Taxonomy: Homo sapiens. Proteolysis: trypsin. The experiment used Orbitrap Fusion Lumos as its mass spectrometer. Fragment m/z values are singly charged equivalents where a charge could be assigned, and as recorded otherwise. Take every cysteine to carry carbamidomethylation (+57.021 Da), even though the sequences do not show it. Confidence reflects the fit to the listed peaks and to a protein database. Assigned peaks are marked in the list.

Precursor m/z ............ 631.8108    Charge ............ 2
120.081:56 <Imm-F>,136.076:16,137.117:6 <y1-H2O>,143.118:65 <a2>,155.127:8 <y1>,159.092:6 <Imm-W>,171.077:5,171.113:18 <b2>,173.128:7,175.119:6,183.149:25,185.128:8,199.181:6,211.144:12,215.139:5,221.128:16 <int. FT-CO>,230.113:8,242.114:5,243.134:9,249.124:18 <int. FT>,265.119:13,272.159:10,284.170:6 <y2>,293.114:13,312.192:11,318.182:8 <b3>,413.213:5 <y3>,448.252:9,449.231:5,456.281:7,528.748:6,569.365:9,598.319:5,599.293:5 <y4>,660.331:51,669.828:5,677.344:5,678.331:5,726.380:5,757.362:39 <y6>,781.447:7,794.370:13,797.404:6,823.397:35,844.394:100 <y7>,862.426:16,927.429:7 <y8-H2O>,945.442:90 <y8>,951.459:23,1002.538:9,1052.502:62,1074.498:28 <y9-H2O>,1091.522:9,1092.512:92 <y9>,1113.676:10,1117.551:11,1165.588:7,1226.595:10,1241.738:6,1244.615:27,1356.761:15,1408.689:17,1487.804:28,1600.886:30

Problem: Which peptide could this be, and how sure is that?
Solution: GIFTSGTWEEK[Label:13C(6)15N(2)], probability 99%